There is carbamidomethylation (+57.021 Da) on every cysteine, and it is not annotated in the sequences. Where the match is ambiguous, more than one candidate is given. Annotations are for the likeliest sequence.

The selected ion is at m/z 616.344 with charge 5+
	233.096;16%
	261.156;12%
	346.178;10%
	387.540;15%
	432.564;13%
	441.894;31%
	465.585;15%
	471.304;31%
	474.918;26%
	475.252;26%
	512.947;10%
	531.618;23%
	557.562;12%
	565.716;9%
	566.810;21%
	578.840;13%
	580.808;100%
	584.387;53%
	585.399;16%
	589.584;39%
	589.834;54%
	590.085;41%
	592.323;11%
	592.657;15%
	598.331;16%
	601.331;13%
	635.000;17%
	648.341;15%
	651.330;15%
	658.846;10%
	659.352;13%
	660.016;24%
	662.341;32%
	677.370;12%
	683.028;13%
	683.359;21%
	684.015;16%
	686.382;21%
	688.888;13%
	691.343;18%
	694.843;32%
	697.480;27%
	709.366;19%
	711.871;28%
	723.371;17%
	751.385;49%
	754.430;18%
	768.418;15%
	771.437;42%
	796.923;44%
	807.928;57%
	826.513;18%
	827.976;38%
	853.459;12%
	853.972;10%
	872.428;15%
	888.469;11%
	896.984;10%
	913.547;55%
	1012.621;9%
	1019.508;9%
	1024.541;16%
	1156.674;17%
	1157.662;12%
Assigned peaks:
- 471.30: y4
- 584.39: y5
- 697.48: y6
- 826.51: y7
- 913.55: y8
- 1012.62: y9
- 1156.67: y11
- 578.84: y11 2+
- 686.38: y13 2+
- 771.44: y15 2+
- 827.98: y16 2+
- 580.81: b10 2+
- 387.54: b10 3+
- 662.34: b11 2+
- 441.89: b11 3+
- 711.87: b12 2+
- 474.92: b12 3+
- 768.42: b13 2+
- 796.92: b14 2+
- 531.62: b14 3+
- 853.46: b15 2+
- 896.98: b16 2+
- 598.33: b16 3+
- 660.02: b18 3+
- 677.37: y13-H2O 2+
- 475.25: b8-NH3 2+
- 888.47: b16-NH3 2+
- 1024.54: b19-NH3 2+
Best candidate: HNIGQRIFGHYVLGLSQGSVSEILARPK with an M+1 precursor (strong)
Modified residues: none; Formula: C138H222N42O38; Calculated monoisotopic mass: 3075.6730 Da; Bond coverage: 15 of 27; Protein's organism: Homo sapiens; Measured neutral mass: 3076.684 Da (M+1 peak); Order not shown by the fragments: H1-H10, A25-K28

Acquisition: Taxon: Homo sapiens. Sample details: strain: U2OS; treatment: hydroxyurea; time: 2 h; extract: His10-SUMO-2 conjugate purification (denaturing). The proteins had been digested by trypsin. Fragmentation was done with HCD.